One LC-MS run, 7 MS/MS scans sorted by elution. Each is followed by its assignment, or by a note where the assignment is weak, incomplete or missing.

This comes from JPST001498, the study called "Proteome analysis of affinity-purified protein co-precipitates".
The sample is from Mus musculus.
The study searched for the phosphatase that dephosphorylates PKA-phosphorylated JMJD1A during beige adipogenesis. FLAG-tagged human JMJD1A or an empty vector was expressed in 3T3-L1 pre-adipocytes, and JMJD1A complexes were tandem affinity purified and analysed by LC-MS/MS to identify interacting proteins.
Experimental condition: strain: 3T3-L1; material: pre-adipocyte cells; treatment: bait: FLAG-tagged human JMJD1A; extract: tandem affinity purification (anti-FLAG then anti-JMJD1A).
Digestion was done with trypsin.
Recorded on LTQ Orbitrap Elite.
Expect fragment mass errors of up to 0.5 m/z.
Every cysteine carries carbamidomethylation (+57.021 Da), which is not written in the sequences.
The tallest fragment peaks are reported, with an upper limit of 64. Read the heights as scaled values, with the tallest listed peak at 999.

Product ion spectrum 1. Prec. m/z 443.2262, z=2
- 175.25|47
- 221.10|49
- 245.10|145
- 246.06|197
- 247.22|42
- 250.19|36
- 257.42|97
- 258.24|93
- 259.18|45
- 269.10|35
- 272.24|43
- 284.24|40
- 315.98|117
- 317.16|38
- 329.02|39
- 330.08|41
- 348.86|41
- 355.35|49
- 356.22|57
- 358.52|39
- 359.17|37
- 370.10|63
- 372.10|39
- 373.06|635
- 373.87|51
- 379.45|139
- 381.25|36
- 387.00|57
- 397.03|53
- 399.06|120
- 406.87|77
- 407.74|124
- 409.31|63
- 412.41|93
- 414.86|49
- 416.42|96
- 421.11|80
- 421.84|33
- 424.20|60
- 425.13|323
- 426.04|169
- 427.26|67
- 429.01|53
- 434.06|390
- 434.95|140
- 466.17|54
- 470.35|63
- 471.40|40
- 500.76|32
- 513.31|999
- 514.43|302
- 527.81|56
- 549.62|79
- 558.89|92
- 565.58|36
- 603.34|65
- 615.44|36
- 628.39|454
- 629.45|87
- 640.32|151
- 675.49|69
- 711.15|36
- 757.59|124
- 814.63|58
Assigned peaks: 175.25 y1; 257.42 y4²⁺; 355.35 b3-H2O; 356.22 b3-NH3; 373.06 b3; 373.87 b3 iso1; 379.45 y6²⁺; 416.42 y3; 434.06 prec-H2O²⁺; 470.35 b4; 513.31 y4; 514.43 y4 iso1; 628.39 y5; 629.45 y5 iso1; 757.59 y6
Putative IDs: {"QEDPLQR": "50%", "something unlisted": "50%"}
Neutral mass: 884.438 Da

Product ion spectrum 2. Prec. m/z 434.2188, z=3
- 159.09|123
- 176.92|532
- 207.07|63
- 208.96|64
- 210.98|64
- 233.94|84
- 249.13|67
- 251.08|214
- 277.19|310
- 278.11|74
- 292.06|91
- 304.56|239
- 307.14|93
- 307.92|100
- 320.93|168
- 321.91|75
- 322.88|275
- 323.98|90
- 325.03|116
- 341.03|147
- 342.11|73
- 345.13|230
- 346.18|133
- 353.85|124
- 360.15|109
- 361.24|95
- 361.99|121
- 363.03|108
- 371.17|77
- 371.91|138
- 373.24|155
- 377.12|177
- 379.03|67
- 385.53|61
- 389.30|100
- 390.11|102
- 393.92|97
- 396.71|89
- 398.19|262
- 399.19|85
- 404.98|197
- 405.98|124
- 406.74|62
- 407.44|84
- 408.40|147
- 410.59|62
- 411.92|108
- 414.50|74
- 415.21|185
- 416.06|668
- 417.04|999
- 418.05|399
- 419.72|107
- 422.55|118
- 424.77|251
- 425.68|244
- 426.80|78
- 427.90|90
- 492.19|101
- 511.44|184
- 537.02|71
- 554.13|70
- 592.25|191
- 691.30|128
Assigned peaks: -
Putative IDs: no confident match
Neutral mass: 1299.635 Da

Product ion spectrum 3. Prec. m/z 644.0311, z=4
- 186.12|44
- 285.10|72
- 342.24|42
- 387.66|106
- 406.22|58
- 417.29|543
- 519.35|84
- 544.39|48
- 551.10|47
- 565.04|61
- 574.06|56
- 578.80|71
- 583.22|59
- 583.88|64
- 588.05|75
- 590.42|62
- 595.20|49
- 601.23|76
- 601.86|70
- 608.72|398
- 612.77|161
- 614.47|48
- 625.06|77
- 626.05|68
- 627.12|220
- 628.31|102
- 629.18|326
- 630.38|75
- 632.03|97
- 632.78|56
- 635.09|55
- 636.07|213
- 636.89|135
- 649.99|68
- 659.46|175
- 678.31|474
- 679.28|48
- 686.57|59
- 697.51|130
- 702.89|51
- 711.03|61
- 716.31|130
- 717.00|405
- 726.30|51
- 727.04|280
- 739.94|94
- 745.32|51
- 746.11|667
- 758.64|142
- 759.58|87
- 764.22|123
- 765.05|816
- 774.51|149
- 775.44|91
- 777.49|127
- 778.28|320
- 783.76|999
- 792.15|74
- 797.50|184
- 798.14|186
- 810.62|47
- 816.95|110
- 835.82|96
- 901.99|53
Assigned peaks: -
Putative IDs: no peptide assigned
Neutral mass: 2572.095 Da

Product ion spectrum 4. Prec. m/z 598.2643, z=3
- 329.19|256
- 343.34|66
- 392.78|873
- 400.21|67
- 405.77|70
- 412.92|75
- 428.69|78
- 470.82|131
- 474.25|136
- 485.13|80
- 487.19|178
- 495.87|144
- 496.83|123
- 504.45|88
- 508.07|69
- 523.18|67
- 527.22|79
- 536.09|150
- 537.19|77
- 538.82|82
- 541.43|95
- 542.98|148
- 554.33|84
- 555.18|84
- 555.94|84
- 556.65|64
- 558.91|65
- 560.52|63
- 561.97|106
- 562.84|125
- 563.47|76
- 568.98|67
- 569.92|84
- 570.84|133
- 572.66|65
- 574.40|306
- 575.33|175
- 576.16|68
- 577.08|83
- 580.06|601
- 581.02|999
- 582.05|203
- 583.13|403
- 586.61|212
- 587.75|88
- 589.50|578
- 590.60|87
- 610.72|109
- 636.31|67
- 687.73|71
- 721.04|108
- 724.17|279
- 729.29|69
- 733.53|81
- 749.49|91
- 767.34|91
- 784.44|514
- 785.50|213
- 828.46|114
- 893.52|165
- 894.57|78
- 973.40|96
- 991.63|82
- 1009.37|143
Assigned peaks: 329.19 y3; 392.78 y8²⁺; 474.25 y9²⁺; 487.19 y5 or b6-H3PO4; 574.40 y6; 610.72 b12²⁺; 784.44 y8; 785.50 y8 iso1; 1009.37 b10
Putative IDs: {"SS[Phospho]SVGSSSSYPISSAGPR": "20%", "SSS[Phospho]VGSSSSYPISSAGPR": "20%", "SSSVGS[Phospho]SSSYPISSAGPR": "20%", "S[Phospho]SSVGSSSSYPISSAGPR": "15%", "something unlisted": "25%"}
The doubt is over which residue is modified.
Neutral mass: 1791.771 Da

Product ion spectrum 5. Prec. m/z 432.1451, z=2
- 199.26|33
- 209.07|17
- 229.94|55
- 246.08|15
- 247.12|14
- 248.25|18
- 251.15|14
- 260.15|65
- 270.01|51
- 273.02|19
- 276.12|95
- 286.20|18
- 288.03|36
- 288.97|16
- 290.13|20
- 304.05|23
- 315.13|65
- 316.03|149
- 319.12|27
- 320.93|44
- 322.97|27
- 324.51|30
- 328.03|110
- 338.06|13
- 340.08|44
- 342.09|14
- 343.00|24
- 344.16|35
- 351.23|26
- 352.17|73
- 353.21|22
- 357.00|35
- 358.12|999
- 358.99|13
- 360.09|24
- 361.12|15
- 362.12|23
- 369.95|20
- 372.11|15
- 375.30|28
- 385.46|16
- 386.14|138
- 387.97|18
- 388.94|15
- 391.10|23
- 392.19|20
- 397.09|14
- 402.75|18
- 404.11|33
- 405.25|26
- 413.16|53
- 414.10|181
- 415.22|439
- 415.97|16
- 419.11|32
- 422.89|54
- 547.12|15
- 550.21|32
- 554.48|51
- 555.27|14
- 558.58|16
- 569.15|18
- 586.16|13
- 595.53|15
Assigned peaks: -
Putative IDs: unidentified
Neutral mass: 862.276 Da

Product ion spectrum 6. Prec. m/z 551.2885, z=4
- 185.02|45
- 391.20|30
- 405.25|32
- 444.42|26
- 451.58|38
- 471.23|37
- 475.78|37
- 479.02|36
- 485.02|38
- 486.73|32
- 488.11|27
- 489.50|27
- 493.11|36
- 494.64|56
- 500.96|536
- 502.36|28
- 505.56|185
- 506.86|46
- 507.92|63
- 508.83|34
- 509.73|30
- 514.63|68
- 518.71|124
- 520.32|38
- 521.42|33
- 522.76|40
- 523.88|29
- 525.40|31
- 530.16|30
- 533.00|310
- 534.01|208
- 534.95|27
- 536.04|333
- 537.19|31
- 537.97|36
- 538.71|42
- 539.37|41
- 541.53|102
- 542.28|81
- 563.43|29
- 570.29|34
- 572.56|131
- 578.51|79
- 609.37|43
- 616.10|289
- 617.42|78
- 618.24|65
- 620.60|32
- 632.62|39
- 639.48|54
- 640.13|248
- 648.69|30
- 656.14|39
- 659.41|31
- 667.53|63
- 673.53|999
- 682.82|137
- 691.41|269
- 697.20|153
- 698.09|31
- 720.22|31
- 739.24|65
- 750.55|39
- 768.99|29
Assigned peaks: -
Putative IDs: not identified
Neutral mass: 2201.125 Da

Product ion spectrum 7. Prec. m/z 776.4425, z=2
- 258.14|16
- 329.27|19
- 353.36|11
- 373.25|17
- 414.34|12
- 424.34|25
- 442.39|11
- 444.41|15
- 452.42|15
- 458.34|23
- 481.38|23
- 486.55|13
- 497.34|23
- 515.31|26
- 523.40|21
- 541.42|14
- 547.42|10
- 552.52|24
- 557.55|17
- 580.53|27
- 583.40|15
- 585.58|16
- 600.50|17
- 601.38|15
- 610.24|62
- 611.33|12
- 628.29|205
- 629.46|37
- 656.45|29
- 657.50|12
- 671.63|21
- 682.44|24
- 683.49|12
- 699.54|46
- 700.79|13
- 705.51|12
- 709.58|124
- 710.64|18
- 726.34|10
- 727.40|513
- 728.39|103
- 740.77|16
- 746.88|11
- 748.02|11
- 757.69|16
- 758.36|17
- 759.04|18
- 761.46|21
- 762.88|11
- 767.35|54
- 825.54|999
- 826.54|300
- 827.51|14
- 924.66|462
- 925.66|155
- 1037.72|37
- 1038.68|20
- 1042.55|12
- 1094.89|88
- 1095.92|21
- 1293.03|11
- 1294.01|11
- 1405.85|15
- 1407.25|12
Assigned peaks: 497.34 y10²⁺; 628.29 a5; 656.45 b5; 657.50 b5 iso1; 671.63 y6; 699.54 a6; 709.58 b6-H2O; 710.64 b6-H2O iso1; 727.40 b6; 767.35 prec-H2O²⁺; 825.54 y8; 826.54 y8 iso1
Putative IDs: {"LCERPAPGARALLK": "90%"}
Modifications: only the fixed ones
Chemical formula: C67H118N22O18S
Error: -0.7 ppm
Share of listed intensity explained: 58%
Backbone bonds with an ion: 4 of 13
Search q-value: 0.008
Neutral mass: 1550.870 Da